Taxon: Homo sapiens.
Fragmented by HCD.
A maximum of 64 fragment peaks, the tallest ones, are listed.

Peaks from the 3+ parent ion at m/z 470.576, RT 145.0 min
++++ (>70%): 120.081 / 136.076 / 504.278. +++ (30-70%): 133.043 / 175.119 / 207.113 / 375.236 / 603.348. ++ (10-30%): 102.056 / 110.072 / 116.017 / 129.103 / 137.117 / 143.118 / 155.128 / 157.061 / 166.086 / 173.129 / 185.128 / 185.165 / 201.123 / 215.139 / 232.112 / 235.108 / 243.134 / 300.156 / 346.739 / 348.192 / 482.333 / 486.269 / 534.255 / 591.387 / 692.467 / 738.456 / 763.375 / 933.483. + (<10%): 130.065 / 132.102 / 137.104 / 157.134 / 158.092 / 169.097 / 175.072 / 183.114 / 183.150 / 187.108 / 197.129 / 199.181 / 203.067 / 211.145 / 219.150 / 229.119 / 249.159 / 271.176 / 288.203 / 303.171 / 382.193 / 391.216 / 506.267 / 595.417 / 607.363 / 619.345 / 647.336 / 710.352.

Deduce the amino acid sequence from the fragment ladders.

Converting the precursor at m/z 470.576 (3+) to neutral mass gives 1408.706 Da.

y series (read from the C-terminus; start 19.018, water plus a proton):
y1 175.119: +156.101 = R
y2 288.203: +113.084 = L/I
y3 375.236: +87.033 = S
y4 504.278: +129.042 = E
y5 603.348: +99.070 = V
y6 763.375: +160.027 = C(+57.02)
y8 933.483: +170.108 = a gap that may be A + V, or G + L/I (this step gives no order)
Whole peptide (MH+) minus the last y ion: 476.23 = unidentified residues

Starting from a proton (1.007), the b series reads from the N-terminus:
b2 235.108: +234.101 = a gap that may be A + Y, or F + S, or H + P (this step gives no order)
b3 348.192: +113.084 = L/I
b? 534.255: +186.063 = a gap that may be W, or A + D, or E + G (this step gives no order)
b? 647.336: +113.081 = L/I

Across the two ladders, b 348.192 to the complement of y 933.483: 129.05 = E
Across the two ladders, b 534.255 to the complement of y 933.483: 57.02 = G

Together the steps give <gap 234.101>LEGLC[+57.0215]VESLR, with each open stretch written as its mass. Mass does not tell L from I, so L stands for either.

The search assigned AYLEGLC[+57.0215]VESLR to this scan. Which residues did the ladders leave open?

AY accounts for the 234.101 gap (calc. 234.100).
The peptide's calculated mass is 1408.702 Da.

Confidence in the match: very high, 99%
Peak labels: 102.056 -> E immonium, 133.043 -> C(cam) immonium, 136.076 -> Y immonium, 158.092 -> y1-NH3, 173.129 -> int(SL-CO), 175.119 -> y1, 183.114 -> int(SL-H2O), 201.123 -> int(SL), 207.113 -> a2, 215.139 -> int(LE-CO), 229.119 -> int(VE), 235.108 -> b2, 243.134 -> int(LE), 271.176 -> y2-NH3, 288.203 -> y2, 300.156 -> int(LEG), 348.192 -> b3, 375.236 -> y3, 382.193 -> y6^2, 486.269 -> y4-H2O, 504.278 -> y4, 534.255 -> b5, 603.348 -> y5, 619.345 -> a6, 647.336 -> b6, 763.375 -> y6, 933.483 -> y8